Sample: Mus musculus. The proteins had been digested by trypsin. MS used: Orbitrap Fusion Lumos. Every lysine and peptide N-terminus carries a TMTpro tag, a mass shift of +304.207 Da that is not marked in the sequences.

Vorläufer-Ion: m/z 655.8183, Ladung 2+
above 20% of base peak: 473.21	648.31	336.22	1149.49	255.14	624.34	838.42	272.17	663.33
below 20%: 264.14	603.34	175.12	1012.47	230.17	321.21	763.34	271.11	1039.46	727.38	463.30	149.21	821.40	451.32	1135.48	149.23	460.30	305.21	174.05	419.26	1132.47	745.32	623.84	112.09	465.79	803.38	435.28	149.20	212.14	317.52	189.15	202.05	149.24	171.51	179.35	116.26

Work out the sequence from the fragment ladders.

The precursor appears at m/z 655.8183 with charge 2+; its neutral mass is 1309.622 Da.

y ladder as read from the C-terminus, with water plus a proton (19.018) as the base:
y1 175.12: +156.10 = R
y2 272.17: +97.05 = P
y ion 648.31: +376.14 = a gap, not read here
y ion 763.34: +115.03 = D
From the last y ion to the intact peptide (MH+): 547.29 = a gap that fits D + Q, or E + N, or G + W, after taking off the terminal +304.21 (order open)

b series, N-terminal residue first, counted from a proton (1.007):
b1 419.26: +418.25 = N with the terminal +304.21
b3 663.33: +244.07 = a gap that fits D + E, or M(+15.99) + P (order open)
b5 821.40: +158.07 = a gap that fits A + S, or G + T (order open)
b ion 1039.46: +218.06 = a gap that fits A + M(+15.99), or M + S (order open)
Gap from the last b ion to MH+ - H2O: 253.16 = a gap that fits P + R (order open)

b 419.26 plus y 763.34 differs from the neutral mass plus two protons by 129.04 = E

Partial sequence: NED{158.07}{218.06}PR.

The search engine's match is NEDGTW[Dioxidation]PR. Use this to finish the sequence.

Gap 158.07 -> GT (158.069)
Gap 218.06 -> W[Dioxidation] (218.069)
Whole peptide: calculated 1309.622 Da, measured 1309.622.

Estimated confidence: 0.90
What each peak is: immonium R-NH3 at 112.09 | y(1) at 175.12 | y(2)-NH3 at 255.14 | y(2) at 272.17 | tag ion at 305.21 | b(1) at 419.26 | y(3)-NH3 at 473.21 | y(5) at 648.31 | b(3) at 663.33 | y(6)-H2O at 745.32 | y(6) at 763.34 | b(5)-H2O at 803.38 | b(5) at 821.40 | b(6) at 1039.46